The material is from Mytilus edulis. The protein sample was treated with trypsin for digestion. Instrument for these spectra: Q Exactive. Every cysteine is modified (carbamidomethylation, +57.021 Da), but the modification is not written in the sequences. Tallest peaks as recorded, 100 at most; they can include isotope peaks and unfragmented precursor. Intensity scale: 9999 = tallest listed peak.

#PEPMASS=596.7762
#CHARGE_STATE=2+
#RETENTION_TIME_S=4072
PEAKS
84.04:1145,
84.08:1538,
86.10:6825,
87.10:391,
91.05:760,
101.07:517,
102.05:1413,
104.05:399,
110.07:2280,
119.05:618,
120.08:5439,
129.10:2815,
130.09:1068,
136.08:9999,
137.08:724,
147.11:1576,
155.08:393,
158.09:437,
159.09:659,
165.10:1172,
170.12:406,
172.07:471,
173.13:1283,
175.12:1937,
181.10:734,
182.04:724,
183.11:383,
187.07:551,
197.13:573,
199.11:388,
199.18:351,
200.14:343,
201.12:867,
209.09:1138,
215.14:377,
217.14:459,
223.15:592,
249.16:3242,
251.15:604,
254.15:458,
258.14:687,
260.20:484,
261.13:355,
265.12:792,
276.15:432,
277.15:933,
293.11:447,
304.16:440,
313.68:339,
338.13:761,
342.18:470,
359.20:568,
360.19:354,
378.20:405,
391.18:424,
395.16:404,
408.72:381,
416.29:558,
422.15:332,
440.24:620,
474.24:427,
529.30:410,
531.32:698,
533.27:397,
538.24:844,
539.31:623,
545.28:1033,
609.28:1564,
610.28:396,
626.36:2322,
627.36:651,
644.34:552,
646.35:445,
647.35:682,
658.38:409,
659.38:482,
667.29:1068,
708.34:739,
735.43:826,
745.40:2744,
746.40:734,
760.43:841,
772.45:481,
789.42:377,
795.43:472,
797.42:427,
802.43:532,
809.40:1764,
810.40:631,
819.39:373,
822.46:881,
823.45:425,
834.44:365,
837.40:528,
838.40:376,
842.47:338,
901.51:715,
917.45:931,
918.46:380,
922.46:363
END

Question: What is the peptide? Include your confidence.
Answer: EPEGIEFDEK
Reliability: fairly confident, 90%

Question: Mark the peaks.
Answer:
84.04	Imm-E-H2O
84.08	Imm-K-NH3
86.10	Imm-L/I
87.10	Imm-L/I iso1
102.05	a_1
120.08	Imm-F
129.10	y_1-H2O
130.09	y_1-NH3
147.11	y_1
199.11	a_2
209.09	b_2-H2O
258.14	y_2-H2O
276.15	y_2
338.13	b_3-H2O
391.18	y_3
395.16	b_4-H2O
538.24	y_4
667.29	y_5
819.39	y_7-H2O
837.40	y_7
838.40	y_7 iso1

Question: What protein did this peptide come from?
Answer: Uncharacterized protein (MEDL_6926, A0A8S3Q833), residues 218 to 227.

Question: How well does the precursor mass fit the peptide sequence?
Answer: The calculated value is m/z 596.7721, and the resulting error is +7.0 ppm.

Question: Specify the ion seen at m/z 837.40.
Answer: m/z 837.40 is assigned as y_7, that is, the last 7 residues (GIEFDEK), charge 1+.

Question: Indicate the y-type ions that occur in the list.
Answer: y1, y2, y3, y4, y5 and y7.